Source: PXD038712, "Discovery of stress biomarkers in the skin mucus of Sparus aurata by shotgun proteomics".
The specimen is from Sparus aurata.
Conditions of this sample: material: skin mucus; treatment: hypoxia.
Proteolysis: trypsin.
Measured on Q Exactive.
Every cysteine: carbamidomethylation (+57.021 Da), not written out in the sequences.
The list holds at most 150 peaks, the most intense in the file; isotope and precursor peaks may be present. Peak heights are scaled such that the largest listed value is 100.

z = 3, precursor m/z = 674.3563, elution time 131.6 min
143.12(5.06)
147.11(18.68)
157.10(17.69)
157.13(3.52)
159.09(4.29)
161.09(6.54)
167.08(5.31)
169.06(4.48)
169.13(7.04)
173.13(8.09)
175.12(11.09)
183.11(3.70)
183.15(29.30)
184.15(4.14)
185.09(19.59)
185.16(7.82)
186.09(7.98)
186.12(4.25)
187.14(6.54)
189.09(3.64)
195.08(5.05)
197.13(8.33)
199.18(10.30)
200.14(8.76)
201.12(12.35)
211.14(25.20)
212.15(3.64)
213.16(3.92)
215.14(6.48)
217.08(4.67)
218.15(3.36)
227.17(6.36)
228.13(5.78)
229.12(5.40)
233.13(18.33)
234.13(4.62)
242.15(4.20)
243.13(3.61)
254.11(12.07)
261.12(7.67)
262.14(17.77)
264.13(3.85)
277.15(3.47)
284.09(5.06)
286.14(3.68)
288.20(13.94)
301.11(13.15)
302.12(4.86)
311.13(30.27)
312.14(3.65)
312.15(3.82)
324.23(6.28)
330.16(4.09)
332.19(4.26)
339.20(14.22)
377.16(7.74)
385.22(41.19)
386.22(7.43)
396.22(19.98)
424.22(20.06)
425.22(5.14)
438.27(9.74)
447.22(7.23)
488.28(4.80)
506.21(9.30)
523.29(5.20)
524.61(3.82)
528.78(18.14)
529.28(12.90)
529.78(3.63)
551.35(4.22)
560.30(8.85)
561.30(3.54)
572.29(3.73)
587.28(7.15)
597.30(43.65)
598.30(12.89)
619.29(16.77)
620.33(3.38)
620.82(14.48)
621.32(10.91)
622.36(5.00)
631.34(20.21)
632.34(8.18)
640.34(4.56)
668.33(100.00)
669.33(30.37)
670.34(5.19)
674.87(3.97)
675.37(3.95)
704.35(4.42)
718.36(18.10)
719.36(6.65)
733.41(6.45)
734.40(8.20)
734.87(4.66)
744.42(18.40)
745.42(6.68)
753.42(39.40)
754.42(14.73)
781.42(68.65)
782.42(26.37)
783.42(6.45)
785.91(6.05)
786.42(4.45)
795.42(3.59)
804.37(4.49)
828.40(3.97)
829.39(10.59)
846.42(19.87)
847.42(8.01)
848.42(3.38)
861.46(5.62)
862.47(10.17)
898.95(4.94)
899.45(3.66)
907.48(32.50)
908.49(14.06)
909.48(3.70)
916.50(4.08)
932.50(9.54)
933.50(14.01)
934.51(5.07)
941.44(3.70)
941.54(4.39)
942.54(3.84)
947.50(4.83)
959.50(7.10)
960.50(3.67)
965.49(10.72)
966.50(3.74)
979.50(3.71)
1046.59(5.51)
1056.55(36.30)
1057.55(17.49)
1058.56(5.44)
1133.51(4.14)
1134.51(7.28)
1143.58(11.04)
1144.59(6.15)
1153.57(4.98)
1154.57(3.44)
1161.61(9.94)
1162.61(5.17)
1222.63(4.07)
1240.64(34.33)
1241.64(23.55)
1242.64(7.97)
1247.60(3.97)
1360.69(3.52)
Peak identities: 147.11 (y1 +K) | 262.14 (y2 +D) | 377.16 (y3 +D) | 189.09 (y3^2) | 506.21 (y4 +E) | 619.29 (y5 +I) | 718.36 (y6 +V) | 846.42 (y7 +Q) | 959.50 (y8 +I) | 1056.55 (y9 +P) | 528.78 (y9^2) | 1143.58 (y10 +S) | 572.29 (y10^2) | 1240.64 (y11 +P) | 620.82 (y11^2) | 385.22 (b3 +RLD) | 597.30 (b5 +PD) | 668.33 (b6 +A) | 781.42 (b7 +I) | 965.49 (b9 +PS) | 828.40 (y7-H2O) | 829.39 (y7-NH3) | 1222.63 (y11-H2O) | 233.13 (b4-NH3^2) | 640.34 (a6) | 753.42 (a7) | 157.10 (internal PS-CO) | 167.08 (internal PS-H2O) | 183.15 (internal IP-CO) | 185.09 (internal PS) | 185.16 (internal VI-CO) | 200.14 (internal QV-CO) | 201.12 (internal LD-CO) | 211.14 (internal IP) | 213.16 (internal VI) | 215.14 (internal IE-CO) | 228.13 (internal QV) | 229.12 (internal LD) | 242.15 (internal IQ) | 243.13 (internal IE) | 339.20 (internal PIQ) | 438.27 (internal PIQV) | 523.29 (internal PSPIQ) | 551.35 (internal PIQVI) | 184.15 (internal IP-CO 13C) | 212.15 (internal IP 13C) | 386.22 (b3 13C) | 529.28 (y9^2 13C) | 529.78 (y9^2 13C2) | 598.30 (b5 13C) | 621.32 (y11^2 13C) | 669.33 (b6 13C) | 670.34 (b6 13C2) | 719.36 (y6 13C) | 754.42 (a7 13C) | 782.42 (b7 13C) | 783.42 (b7 13C2) | 847.42 (y7 13C) | 848.42 (y7 13C2) | 960.50 (y8 13C) | 966.50 (b9 13C) | 1057.55 (y9 13C) | 1058.56 (y9 13C2) | 1144.59 (y10 13C) | 1241.64 (y11 13C) | 1242.64 (y11 13C2)
Peptide: RLDPDAIPSPIQVIEDDK
Probability: 0.50
Lower-ranked matches: RIDPDAIPSPIQVIEDDK (prob. 0.50)
Observed mass: 2020.047 Da